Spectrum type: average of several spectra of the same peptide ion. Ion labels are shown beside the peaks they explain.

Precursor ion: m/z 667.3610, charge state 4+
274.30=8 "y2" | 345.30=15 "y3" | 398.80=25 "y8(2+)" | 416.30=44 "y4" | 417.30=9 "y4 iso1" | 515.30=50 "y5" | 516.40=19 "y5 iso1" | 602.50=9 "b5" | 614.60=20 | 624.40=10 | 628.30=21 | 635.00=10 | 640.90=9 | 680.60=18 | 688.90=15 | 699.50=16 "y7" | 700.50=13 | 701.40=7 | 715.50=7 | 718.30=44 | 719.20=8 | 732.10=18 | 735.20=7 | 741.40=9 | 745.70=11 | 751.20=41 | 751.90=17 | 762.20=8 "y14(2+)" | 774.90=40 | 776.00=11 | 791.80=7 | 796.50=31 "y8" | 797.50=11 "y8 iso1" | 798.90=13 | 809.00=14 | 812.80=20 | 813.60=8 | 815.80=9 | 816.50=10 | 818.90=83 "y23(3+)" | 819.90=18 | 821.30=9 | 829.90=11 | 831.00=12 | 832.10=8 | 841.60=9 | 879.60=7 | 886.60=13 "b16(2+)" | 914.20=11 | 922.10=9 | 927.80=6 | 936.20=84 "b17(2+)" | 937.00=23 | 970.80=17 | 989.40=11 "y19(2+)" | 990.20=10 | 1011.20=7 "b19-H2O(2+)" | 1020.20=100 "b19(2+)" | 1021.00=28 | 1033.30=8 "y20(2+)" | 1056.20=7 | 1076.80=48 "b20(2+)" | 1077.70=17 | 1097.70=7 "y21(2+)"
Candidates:
1. IVFLESPGSITM[Oxidation]EVHDVPAIVAAVR - almost certain
Modifications: oxidation on M12; Cleavages seen: 13 of 24; From protein: Cystathionine beta-lyase MetC (metC, P06721); Protein positions: 150-174; Order not fixed by the main ion series: I1-V2, F3-L4, P7-T11, M12-D16, V24-R25

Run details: Taxonomy: Escherichia coli. Acquired with CID fragmentation. Fragments were measured at unit resolution, so match them within 0.5 m/z.